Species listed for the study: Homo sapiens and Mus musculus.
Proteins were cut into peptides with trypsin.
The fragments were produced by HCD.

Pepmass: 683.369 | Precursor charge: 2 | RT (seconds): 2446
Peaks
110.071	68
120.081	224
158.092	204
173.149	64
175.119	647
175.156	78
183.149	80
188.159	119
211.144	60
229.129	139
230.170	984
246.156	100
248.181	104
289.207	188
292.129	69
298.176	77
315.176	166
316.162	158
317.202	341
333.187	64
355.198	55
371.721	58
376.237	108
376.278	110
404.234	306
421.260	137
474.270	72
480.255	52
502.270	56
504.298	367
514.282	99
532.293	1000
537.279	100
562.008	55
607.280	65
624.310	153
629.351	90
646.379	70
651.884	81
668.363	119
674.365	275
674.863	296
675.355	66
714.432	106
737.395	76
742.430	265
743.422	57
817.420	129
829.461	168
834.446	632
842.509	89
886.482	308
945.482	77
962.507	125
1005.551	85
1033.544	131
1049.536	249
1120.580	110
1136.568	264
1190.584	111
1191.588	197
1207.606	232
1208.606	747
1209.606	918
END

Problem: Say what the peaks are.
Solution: 120.081 = imm F; 158.092 = y1-NH3; 175.119 = y1; 183.149 = int. PL-CO; 211.144 = int. PL; 229.129 = y2-NH3; 230.170 = cleaved tag; 246.156 = y2; 289.207 = a1; 292.129 = int. SGF; 298.176 = int. PLS; 315.176 = y3-H2O; 316.162 = y3-NH3; 317.202 = b1; 333.187 = y3; 355.198 = int. PLSG; 376.237 = a2; 404.234 = b2; 480.255 = y4; 504.298 = a3; 514.282 = b3-H2O; 532.293 = b3; 537.279 = y5; 607.280 = y6-NH3; 624.310 = y6; 629.351 = b4; 674.365 = precursor-H2O 2+; 674.863 = precursor-NH3 2+; 714.432 = a5; 737.395 = y7; 742.430 = b5; 817.420 = y8-NH3; 829.461 = b6; 834.446 = y8; 886.482 = b7; 945.482 = y9-NH3; 962.507 = y9; 1005.551 = a8; 1033.544 = b8; 1049.536 = y10; 1120.580 = b9

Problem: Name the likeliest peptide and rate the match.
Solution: (+229.16)-SSQPLSGFSAR (99%)

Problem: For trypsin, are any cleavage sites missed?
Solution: Zero missed sites.

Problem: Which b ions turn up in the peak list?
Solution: b1, b2, b3, b4, b5, b6, b7, b8 and b9.